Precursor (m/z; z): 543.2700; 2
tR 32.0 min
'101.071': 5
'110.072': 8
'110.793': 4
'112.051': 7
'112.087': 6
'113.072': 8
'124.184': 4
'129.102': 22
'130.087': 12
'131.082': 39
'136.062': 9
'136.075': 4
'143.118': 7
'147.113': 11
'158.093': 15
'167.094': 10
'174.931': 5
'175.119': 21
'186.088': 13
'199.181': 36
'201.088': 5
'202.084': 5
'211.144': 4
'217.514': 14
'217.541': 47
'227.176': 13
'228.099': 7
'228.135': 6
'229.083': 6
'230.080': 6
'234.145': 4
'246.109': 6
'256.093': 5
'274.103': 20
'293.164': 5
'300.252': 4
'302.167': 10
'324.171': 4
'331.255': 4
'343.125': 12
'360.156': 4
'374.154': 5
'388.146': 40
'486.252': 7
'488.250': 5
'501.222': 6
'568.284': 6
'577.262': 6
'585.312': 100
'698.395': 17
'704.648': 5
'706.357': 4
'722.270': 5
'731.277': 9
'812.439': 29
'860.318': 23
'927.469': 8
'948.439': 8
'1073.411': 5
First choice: [+57.0215]-TDNLPNQAR
Confidence: 80%
Also possible: TD[+57.0215]NLPNQAR [5%]
Protein match: Polypyrimidine tract-binding protein 3 (PTBP3, O95758)
Observed mass: 1084.525 Da
Matched peaks (top candidate):
  175.119 y1+
  488.250 y4+
  585.312 y5+
  293.164 y5++
  698.395 y6+
  812.439 y7+
  927.469 y8+
  274.103 b2+
  388.146 b3+
  501.222 b4+
  158.093 y1-NH3+
  568.284 y5-NH3+
  256.093 b2-H2O+
  131.082 a1+
  246.109 a2+
  360.156 a3+
  211.144 internal-LP
  228.135 internal-NL
  101.071 imm(Q)
  112.087 imm(R-NH3)

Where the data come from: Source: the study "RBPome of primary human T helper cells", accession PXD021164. Species of origin: Homo sapiens. The peptides result from digestion with trypsin. These are HCD spectra acquired on Q Exactive HF.